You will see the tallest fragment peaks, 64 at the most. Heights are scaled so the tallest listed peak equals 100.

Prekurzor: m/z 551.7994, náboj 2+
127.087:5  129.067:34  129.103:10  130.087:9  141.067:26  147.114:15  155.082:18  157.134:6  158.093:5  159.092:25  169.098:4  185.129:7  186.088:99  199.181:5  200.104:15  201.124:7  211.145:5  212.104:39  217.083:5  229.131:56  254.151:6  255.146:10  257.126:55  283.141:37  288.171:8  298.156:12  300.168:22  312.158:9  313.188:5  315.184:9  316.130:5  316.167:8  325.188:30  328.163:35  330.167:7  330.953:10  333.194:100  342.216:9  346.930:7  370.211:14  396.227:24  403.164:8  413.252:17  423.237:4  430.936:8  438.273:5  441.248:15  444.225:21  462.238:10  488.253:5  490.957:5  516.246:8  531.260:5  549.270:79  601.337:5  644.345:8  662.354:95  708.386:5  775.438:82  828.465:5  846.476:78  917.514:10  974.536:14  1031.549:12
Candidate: AGGAALLSEWK
How sure: 0.99
Lower-ranked matches: none found
Explained intensity: 77%; Bond coverage: 10 of 10; From protein: Sphingomyelin phosphodiesterase 3 (SMPD3, Q9NY59); Protein positions: 106-116
Peak assignments:
127.087:5[?]  129.067:34[b2]  129.103:10[y1-H2O]  130.087:9[y1-NH3]  141.067:26[?]  147.114:15[y1]  155.082:18[?]  157.134:6[int. AL-CO]  158.093:5[a3]  159.092:25[immonium W]  169.098:4[?]  185.129:7[int. AL]  186.088:99[b3]  199.181:5[?]  200.104:15[int. GAA]  201.124:7[int. LS]  211.145:5[?]  212.104:39[?]  217.083:5[int. SE]  229.131:56[a4]  254.151:6[?]  255.146:10[?]  257.126:55[b4]  283.141:37[?]  288.171:8[?]  298.156:12[?]  300.168:22[a5]  312.158:9[int. LSE-H2O]  313.188:5[int. GAAL]  315.184:9[y2-H2O]  316.130:5[int. EW]  316.167:8[y2-NH3]  325.188:30[?]  328.163:35[b5]  330.167:7[int. LSE]  330.953:10[?]  333.194:100[y2]  342.216:9[?]  346.930:7[?]  370.211:14[?]  396.227:24[?]  403.164:8[int. SEW]  413.252:17[a6]  423.237:4[b6-H2O]  430.936:8[?]  438.273:5[?]  441.248:15[b6]  444.225:21[y3-H2O]  462.238:10[y3]  488.253:5[?]  490.957:5[?]  516.246:8[int. LSEW]  531.260:5[y4-H2O]  549.270:79[y4]  601.337:5[?]  644.345:8[y5-H2O]  662.354:95[y5]  708.386:5[?]  775.438:82[y6]  828.465:5[y7-H2O]  846.476:78[y7]  917.514:10[y8]  974.536:14[y9]  1031.549:12[y10]

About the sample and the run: The sample was obtained from Homo sapiens. Fragmentation technique: HCD.